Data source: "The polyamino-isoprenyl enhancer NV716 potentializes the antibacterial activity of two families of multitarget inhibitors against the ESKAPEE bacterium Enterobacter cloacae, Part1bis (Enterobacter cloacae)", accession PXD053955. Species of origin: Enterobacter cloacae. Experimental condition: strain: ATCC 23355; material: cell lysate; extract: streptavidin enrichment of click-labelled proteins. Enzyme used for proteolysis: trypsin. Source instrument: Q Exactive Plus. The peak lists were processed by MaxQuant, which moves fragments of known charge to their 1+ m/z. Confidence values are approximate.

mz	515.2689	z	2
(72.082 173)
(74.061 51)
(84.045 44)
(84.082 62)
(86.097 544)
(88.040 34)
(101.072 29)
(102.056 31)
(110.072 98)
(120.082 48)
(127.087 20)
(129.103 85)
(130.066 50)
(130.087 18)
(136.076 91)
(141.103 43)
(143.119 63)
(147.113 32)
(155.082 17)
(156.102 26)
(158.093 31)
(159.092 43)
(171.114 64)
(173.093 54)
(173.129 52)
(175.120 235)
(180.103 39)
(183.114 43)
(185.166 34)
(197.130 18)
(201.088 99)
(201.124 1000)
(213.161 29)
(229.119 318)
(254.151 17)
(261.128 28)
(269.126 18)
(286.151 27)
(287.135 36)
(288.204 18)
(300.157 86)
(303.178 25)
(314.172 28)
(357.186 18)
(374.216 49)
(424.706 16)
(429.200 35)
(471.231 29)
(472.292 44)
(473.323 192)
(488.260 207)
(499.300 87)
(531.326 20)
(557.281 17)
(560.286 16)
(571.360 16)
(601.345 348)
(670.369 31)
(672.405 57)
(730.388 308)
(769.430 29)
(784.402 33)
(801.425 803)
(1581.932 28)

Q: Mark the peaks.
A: y1 +R (175.120), y2 +Q (303.178), y3 +A (374.216), y4 +N (488.260), y5 +L (601.345), y6 +E (730.388), y7 +A (801.425), b2 +DI (229.119), b3 +A (300.157), b4 +E (429.200), y1-17 (158.093), y2-17 (286.151), y3-17 (357.186), y4-17 (471.231), y7-17 (784.402), a1 (88.040), a2 (201.124), internal-AE-28 (173.093), internal-AE (201.088), internal-IAE (314.172), imm. E-18 (84.045), imm. L/I (86.097), imm. Q (101.072), imm. E (102.056)

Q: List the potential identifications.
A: DIAELNAQR
Confidence in the match: very high

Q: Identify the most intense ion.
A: Peak at m/z 201.124, assigned a2: the first 2 residues (DI), charge 1+, minus CO.